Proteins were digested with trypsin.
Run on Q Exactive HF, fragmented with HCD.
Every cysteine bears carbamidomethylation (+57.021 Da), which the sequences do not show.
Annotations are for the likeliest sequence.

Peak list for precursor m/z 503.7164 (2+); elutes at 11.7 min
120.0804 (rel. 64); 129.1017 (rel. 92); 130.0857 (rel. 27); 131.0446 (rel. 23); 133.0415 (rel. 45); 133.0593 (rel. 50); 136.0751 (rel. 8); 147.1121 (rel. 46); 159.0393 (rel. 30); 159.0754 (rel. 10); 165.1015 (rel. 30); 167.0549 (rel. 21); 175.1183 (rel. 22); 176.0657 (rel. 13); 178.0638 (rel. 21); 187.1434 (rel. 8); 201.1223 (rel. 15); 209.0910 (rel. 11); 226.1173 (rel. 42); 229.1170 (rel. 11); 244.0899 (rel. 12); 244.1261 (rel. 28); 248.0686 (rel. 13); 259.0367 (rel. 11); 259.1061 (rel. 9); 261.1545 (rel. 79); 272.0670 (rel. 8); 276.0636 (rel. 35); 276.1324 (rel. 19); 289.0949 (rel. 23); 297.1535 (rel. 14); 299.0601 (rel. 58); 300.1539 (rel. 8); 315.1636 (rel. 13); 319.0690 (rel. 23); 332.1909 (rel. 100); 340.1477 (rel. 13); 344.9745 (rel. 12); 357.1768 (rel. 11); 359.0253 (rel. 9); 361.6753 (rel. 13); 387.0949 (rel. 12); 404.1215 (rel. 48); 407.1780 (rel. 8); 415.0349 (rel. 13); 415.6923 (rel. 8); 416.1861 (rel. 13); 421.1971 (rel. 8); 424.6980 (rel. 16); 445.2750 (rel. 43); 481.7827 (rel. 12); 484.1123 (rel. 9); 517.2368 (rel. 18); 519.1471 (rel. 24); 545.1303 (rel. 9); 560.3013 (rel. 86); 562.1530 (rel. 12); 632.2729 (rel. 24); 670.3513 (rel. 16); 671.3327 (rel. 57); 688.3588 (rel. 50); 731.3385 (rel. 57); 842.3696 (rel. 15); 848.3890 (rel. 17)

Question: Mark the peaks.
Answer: y1 at 147.1121, y2 at 261.1545, y3 at 332.1909, y4 at 445.2750, y5 at 560.3013, y6 at 688.3588, y7 at 848.3890, y7(2+) at 424.6980, b1 at 159.0393, b2 at 319.0690, b4 at 562.1530, y1-18 at 129.1017, y1-17 at 130.0857, y2-17 at 244.1261, y3-17 at 315.1636, y6-18 at 670.3513, y6-17 at 671.3327, y7-18(2+) at 415.6923, y7-17(2+) at 416.1861, b4-17 at 545.1303, a1 at 131.0446, internal DI-28 at 201.1223, internal DI at 229.1170, internal QD at 244.0899, internal CQ at 289.0949, internal DIA at 300.1539, internal QDI at 357.1768, internal CQD at 404.1215, imm. C(cam) at 133.0415

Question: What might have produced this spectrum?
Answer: [Carbamyl]-DCQDIANK
Assignment confidence: fairly confident